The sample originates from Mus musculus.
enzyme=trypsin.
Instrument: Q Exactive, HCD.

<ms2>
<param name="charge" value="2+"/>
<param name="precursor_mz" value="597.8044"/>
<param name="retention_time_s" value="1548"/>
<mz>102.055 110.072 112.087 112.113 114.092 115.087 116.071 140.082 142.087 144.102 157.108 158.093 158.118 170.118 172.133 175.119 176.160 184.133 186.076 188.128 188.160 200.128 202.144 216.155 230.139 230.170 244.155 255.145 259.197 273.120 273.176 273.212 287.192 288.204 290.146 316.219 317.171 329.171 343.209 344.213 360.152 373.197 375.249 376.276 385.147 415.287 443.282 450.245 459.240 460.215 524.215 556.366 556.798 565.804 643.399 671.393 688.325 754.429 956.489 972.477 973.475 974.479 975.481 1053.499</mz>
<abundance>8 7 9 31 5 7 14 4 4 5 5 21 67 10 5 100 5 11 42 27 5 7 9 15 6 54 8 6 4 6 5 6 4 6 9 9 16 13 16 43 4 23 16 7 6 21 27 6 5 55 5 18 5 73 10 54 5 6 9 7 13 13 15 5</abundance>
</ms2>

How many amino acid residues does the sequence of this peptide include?
8 residues in total.

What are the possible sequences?
(tmt)-NVLDM(ox)SDR, 99%

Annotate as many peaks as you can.
175.119 is y1, 290.146 is y2, 524.215 is y4, 344.213 is b1, 443.282 is b2, 556.366 is b3, 671.393 is b4, 157.108 is y1-18, 158.093 is y1-17, 273.120 is y2-17, 360.152 is y3-17, 460.215 is y4-64, 688.325 is y6-64, 754.429 is b5-64, 956.489 is b7-64, 316.219 is a1, 415.287 is a2, 643.399 is a4, 565.804 is p-64^2, 112.087 is immonium R-17, 230.170 is tag ion

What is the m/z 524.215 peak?
The annotation at m/z 524.215 is y4, which stands for the last 4 residues (MSDR), charge 1+.

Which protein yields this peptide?
Xin actin-binding repeat-containing protein 2 (Xirp2, Q4U4S6), residues 1827 to 1834.

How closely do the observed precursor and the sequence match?
Calculated m/z 597.8029 implies an error of +2.4 ppm.

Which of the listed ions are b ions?
b1, b2, b3 and b4.